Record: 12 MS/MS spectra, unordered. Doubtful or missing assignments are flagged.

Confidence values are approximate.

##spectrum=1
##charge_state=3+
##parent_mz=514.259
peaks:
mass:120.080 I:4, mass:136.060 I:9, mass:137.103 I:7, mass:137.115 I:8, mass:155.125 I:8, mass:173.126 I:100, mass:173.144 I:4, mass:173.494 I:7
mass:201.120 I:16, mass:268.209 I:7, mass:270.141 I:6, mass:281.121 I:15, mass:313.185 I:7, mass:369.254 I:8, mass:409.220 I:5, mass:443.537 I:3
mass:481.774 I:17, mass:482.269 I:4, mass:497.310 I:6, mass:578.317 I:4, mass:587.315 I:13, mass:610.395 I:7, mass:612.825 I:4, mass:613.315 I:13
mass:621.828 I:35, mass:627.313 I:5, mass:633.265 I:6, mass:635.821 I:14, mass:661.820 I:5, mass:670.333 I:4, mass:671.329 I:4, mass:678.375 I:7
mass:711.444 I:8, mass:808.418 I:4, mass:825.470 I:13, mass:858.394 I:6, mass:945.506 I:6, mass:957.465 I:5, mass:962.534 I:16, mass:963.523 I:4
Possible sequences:
* SLS(+79.97)PNHNTLQTLK(+8.01) [almost certain, 99%]
Chemical formula: C56[13C]6H106N17[15N]2O24P | Organism: Homo sapiens
Assignments:
137.115 → y1-H2O
155.125 → y1
173.126 → a2
201.120 → b2
268.209 → y2
270.141 → b3-H3PO4
369.254 → y3
481.774 → y8^2
482.269 → y8^2 13C
497.310 → y4
578.317 → y10-H2O^2
587.315 → y10^2
610.395 → y5
621.828 → y11-H3PO4^2
661.820 → y11-H2O^2
678.375 → y12-H3PO4^2
711.444 → y6
825.470 → y7
945.506 → y8-NH3
962.534 → y8
963.523 → y8 13C

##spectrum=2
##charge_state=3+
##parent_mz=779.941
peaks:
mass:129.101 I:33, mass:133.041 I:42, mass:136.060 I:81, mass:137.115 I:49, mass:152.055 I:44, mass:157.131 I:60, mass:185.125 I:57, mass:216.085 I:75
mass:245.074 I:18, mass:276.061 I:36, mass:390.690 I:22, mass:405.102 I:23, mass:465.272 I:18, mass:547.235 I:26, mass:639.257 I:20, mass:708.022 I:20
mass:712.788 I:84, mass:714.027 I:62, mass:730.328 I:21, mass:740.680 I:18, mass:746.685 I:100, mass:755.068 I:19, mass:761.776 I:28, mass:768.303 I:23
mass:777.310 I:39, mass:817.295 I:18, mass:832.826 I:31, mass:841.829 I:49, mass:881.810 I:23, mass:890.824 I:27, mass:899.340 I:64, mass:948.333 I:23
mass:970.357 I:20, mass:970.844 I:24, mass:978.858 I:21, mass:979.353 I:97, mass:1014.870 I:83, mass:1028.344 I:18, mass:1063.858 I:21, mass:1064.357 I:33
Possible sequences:
* IAC(+57.02)DEEFS(+79.97)DS(+79.97)EDEGEGGR(+10.01)R(+10.01) [almost certain, 99%]
Chemical formula: C72[13C]12H130N18[15N]8O45P2S | Organism: Homo sapiens
Assignments:
133.041 → imm C(cam)
157.131 → a2
185.125 → b2
390.690 → y7^2
465.272 → y4
547.235 → y10-H3PO4^2
761.776 → y13-H3PO4^2
890.824 → y15-H3PO4^2
948.333 → y16-H3PO4^2
1028.344 → b18-H3PO4^2
1063.858 → y18-H3PO4^2
1064.357 → y18-H3PO4^2 13C

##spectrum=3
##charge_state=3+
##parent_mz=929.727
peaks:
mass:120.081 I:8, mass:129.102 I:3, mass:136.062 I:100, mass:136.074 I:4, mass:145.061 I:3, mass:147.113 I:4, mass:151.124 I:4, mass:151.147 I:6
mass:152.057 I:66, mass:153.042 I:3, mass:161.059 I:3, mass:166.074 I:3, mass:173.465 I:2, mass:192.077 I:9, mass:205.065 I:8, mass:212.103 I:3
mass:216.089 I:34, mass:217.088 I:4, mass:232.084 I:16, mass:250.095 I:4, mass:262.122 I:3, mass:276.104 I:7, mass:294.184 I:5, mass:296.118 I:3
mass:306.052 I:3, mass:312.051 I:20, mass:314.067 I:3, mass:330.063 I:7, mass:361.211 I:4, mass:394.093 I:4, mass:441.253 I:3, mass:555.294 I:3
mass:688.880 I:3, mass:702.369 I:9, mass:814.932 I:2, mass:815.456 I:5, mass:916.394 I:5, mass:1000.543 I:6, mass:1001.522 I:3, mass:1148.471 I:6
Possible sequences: not identified

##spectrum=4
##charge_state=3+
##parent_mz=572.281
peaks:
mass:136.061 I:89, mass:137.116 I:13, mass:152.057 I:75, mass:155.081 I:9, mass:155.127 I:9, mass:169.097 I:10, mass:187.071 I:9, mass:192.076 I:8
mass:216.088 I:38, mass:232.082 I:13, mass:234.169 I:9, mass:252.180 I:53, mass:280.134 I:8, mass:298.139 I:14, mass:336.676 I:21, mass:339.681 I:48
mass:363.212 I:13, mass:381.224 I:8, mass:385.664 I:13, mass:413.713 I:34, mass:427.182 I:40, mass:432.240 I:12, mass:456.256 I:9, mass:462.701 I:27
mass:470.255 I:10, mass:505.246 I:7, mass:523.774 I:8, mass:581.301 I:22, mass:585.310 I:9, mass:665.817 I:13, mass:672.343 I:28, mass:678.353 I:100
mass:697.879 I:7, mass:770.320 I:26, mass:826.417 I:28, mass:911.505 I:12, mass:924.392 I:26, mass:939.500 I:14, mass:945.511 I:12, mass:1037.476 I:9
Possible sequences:
* IHR(+10.01)AS(+79.97)DPGLPAEEPK(+8.01) [almost certain, 99%]
Chemical formula: C58[13C]12H114N15[15N]6O26P | Organism: Homo sapiens
Assignments:
137.116 → y1-H2O
155.081 → int(PG)
155.127 → y1
169.097 → int(PA)
234.169 → y2-H2O
252.180 → y2
280.134 → int(PAE-H2O)
298.139 → int(PAE)
336.676 → b6-H3PO4^2
339.681 → y6^2
363.212 → y3-H2O
381.224 → y3
385.664 → b6^2
413.713 → b8-H3PO4^2
427.182 → int(PAEE)
462.701 → b8^2
470.255 → b9-H3PO4^2
581.301 → y5
672.343 → b6-H3PO4
678.353 → y6
770.320 → b6
826.417 → b8-H3PO4
924.392 → b8
939.500 → b9-H3PO4
945.511 → y9
1037.476 → b9

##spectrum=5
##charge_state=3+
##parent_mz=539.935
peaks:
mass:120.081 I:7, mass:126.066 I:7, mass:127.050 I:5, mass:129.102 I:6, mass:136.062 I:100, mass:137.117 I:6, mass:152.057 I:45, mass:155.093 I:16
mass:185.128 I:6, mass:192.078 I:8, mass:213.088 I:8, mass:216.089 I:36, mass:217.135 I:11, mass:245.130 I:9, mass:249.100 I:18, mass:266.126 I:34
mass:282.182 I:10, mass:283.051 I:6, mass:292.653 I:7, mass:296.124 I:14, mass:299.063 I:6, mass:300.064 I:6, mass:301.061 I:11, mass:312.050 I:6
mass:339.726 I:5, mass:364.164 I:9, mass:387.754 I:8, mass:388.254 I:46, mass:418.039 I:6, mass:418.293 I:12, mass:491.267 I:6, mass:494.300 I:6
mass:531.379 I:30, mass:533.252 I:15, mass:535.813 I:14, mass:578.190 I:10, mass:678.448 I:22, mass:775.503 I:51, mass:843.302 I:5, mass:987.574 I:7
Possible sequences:
* HQPST(+79.97)PDPFLK(+8.01)PR(+10.01) [highly likely, 90%]
* HQPS(+79.97)TPDPFLK(+8.01)PR(+10.01) [less likely, 10%]
Positional isomers that this scan does not fully resolve.
Chemical formula: C57[13C]12H107N14[15N]6O22P | Organism: Homo sapiens
Assignments, taking the likeliest candidate:
120.081 → imm F
185.128 → y1
213.088 → int(PD)
217.135 → int(PF-CO)
245.130 → int(PF)
249.100 → b2-NH3
266.126 → b2
282.182 → y2
339.726 → y5^2
388.254 → y6^2
418.293 → y3
494.300 → y8^2
531.379 → y4
533.252 → b5-H3PO4
535.813 → y9-H3PO4^2
578.190 → int(PST(+79.97)PD)
678.448 → y5
775.503 → y6
843.302 → b7
987.574 → y8

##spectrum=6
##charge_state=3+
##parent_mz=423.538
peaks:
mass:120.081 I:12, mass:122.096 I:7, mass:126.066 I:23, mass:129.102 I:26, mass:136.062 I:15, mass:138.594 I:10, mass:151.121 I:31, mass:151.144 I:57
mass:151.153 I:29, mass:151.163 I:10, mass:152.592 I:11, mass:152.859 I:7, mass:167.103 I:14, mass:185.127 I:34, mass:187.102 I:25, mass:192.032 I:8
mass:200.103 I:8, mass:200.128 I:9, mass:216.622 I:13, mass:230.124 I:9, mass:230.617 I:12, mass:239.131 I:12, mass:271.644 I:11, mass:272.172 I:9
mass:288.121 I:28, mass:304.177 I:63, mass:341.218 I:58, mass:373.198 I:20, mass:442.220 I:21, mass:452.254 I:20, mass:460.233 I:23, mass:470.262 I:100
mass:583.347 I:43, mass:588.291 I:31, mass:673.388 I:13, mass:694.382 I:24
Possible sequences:
* R(+10.01)HS(+79.97)SQIEGVR(+10.01) [more likely than not, 75%]
* R(+10.01)HSS(+79.97)QIEGVR(+10.01) [less likely, 20%]
Positional isomers that this scan does not fully resolve.
Organism: Homo sapiens
Assignments, taking the likeliest candidate:
152.592 → b2^2
185.127 → y1
187.102 → b3-H3PO4^2
230.617 → b4-H3PO4^2
304.177 → b2
341.218 → y3
373.198 → b3-H3PO4
452.254 → y4-H2O
460.233 → b4-H3PO4
470.262 → y4
583.347 → y5
588.291 → b5-H3PO4
694.382 → y6-NH3

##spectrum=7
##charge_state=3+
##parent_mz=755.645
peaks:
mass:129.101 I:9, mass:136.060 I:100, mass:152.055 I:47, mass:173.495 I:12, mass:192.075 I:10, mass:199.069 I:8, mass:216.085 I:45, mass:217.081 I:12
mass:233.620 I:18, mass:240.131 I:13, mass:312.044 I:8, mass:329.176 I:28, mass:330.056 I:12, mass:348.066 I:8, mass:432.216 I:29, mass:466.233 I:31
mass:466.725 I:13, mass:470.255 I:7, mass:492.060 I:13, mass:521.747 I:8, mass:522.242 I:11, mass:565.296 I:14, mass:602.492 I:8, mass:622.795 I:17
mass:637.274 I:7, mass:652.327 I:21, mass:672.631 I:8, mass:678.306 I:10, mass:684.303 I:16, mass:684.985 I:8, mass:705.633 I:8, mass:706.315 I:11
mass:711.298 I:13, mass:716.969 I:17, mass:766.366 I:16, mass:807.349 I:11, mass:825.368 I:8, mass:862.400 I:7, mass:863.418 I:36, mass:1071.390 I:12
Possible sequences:
* ESLSTHTS(+79.97)PSQS(+79.97)PNSVHGSR(+10.01) [more likely than not, 65%]
* ESLS(+79.97)THTSPSQS(+79.97)PNSVHGSR(+10.01) [less likely, 10%]
* ESLST(+79.97)HTSPSQS(+79.97)PNSVHGSR(+10.01) [less likely, 5%]
Positional isomers that this scan does not fully resolve.
Organism: Homo sapiens
Assignments, taking the likeliest candidate:
199.069 → b2-H2O
217.081 → b2
233.620 → y4^2
329.176 → y3
432.216 → y8^2
466.233 → y4
466.725 → y9-H3PO4^2
565.296 → y5
622.795 → y12-H3PO4^2
637.274 → b6-H2O
652.327 → y6
706.315 → y13-H3PO4^2
766.366 → y7
825.368 → b8-H3PO4
863.418 → y8

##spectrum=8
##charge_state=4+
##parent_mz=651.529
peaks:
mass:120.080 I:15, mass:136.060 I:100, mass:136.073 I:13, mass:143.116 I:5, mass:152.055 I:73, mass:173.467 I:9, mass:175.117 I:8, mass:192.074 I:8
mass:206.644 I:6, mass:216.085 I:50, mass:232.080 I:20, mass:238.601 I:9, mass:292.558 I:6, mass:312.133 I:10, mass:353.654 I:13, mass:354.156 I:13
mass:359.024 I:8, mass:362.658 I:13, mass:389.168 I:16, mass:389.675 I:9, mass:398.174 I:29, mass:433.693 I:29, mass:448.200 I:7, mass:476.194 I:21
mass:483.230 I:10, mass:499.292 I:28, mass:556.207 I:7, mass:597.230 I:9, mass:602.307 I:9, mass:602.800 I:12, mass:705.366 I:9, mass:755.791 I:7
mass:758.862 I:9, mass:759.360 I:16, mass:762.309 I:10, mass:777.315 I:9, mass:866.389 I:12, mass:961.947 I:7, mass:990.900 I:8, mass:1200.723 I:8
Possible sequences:
* HSGGHFTAAVQAMDC(+57.02)ETHS(+79.97)PQVR [highly likely, 95%]
Chemical formula: C104H160N35O38PS2 | Organism: Homo sapiens
Assignments:
120.080 → imm F
175.117 → y1
238.601 → b5^2
312.133 → b6^2
353.654 → b7-H2O^2
362.658 → b7^2
389.168 → b8-H2O^2
389.675 → b8-H2O^2 13C
398.174 → b8^2
433.693 → b9^2
448.200 → a5
476.194 → b5
483.230 → b10^2
499.292 → y4
597.230 → y9^2
705.366 → y6-H3PO4
755.791 → y12^2
777.315 → b21^3
866.389 → b9
990.900 → y17^2

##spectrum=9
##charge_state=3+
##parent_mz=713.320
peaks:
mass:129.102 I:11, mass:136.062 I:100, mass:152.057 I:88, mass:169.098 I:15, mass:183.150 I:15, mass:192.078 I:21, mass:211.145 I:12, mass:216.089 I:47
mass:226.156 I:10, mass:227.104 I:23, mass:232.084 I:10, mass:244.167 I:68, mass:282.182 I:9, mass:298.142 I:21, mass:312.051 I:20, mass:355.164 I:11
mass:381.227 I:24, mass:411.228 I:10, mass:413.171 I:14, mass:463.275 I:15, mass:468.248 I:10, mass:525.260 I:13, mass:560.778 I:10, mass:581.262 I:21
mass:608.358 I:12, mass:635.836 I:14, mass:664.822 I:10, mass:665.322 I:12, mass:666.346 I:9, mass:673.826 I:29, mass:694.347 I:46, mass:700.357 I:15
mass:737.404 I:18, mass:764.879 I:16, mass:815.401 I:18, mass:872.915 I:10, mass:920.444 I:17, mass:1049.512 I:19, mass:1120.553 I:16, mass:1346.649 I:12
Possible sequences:
* LPAEGPEPEADS(+79.97)QEQVHPK [almost certain, 99%]
Chemical formula: C88H137N24O36P | Organism: Homo sapiens
Assignments:
129.102 → y1-H2O
169.098 → int(PA)
183.150 → a2
211.145 → b2
226.156 → y2-H2O
227.104 → int(PE)
244.167 → y2
282.182 → b3
298.142 → int(PAE)
355.164 → int(PAEG)
381.227 → y3
411.228 → b4
413.171 → int(EGPE)
463.275 → y4-NH3
468.248 → b5
525.260 → y9-H3PO4^2
560.778 → y10-H3PO4^2
581.262 → int(PAEGPE)
608.358 → y5
666.346 → a7
673.826 → y12-H3PO4^2
694.347 → b7
737.404 → y6
920.444 → b9
1049.512 → y9-H3PO4
1120.553 → y10-H3PO4
1346.649 → y12-H3PO4

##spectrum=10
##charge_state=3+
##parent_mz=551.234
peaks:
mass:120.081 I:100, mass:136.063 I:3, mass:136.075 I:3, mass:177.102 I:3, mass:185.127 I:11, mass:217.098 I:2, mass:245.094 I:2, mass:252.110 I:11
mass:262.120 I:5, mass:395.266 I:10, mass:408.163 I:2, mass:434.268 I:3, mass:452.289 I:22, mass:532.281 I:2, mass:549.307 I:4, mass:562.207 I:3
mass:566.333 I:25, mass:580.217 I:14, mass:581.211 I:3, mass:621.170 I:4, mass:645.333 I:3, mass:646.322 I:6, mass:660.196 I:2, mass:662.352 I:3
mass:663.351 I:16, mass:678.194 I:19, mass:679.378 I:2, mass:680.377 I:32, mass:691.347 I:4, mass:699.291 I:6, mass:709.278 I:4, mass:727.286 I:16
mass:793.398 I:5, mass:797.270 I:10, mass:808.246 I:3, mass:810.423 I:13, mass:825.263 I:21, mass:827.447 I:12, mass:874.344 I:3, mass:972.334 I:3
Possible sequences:
* HNS(+79.97)SDGFFNNGPLR(+10.01) [about even, 55%]
* HNSS(+79.97)DGFFNNGPLR(+10.01) [about even, 45%]
Positional isomers that this scan does not fully resolve.
Organism: Homo sapiens
Assignments, taking the likeliest candidate:
120.081 → imm F
185.127 → y1
252.110 → b2
262.120 → int(FN)
395.266 → y3
408.163 → b4-H3PO4
452.289 → y4
549.307 → y5-NH3
566.333 → y5
580.217 → b6-H3PO4
581.211 → b6-H3PO4 13C
621.170 → b5
663.351 → y6-NH3
678.194 → b6
680.377 → y6
727.286 → b7-H3PO4
797.270 → a7
810.423 → y7-NH3
825.263 → b7
827.447 → y7
874.344 → b8-H3PO4
972.334 → b8

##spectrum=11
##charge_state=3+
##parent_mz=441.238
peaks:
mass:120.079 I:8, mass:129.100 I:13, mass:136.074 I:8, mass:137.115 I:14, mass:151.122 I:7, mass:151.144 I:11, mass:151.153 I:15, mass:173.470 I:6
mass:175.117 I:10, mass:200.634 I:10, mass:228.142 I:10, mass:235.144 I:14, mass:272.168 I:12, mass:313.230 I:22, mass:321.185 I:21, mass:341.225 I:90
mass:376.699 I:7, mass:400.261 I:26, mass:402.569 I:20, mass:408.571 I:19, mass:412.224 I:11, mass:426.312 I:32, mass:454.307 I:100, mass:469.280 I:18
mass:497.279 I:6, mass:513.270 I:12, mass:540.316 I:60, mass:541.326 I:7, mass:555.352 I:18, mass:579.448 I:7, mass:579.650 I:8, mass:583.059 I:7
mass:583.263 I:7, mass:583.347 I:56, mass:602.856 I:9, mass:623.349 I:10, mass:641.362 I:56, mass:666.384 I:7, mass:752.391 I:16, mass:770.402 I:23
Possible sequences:
* RALLETAS(+79.97)PRK [almost certain, 99%]
Chemical formula: C53H97N18O19P | Organism: Homo sapiens
Assignments:
129.100 → y1-H2O
200.634 → y3^2
228.142 → b2
235.144 → y4-H3PO4^2
313.230 → a3
321.185 → y6-H3PO4^2
341.225 → b3
400.261 → y3
408.571 → parent-H3PO4^3
426.312 → a4
454.307 → b4
469.280 → y4-H3PO4
540.316 → y5-H3PO4
541.326 → y5-H3PO4 13C
555.352 → a5
583.347 → b5
641.362 → y6-H3PO4
666.384 → b6-H2O
770.402 → y7-H3PO4

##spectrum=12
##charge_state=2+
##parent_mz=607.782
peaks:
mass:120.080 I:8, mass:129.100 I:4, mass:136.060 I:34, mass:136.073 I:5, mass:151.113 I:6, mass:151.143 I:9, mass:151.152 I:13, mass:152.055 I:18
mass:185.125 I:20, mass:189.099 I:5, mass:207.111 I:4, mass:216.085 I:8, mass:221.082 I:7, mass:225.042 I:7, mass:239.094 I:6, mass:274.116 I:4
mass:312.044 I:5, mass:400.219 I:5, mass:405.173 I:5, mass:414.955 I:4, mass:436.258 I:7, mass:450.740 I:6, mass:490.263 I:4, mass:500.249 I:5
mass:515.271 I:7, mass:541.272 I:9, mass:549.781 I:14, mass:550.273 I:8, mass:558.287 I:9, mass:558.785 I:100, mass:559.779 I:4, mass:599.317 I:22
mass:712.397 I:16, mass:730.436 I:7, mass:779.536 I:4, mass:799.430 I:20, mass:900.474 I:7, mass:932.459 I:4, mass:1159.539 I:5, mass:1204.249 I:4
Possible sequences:
* S(+79.97)FTSLYK(+8.01)DR(+10.01) [almost certain, 99%]
Chemical formula: C38[13C]12H78N7[15N]6O19P | Organism: Homo sapiens
Assignments:
120.080 → imm F
136.073 → imm Y
185.125 → y1
400.219 → y6^2
405.173 → b4-H3PO4
436.258 → y3
450.740 → y7^2
515.271 → y8-H2O^2
558.785 → parent-H3PO4^2
599.317 → y4
712.397 → y5
799.430 → y6
900.474 → y7

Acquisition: The sample was prepared from Homo sapiens. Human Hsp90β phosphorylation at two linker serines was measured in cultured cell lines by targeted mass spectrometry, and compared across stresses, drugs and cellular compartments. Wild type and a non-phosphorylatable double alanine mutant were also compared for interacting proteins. Spectra from Orbitrap Fusion.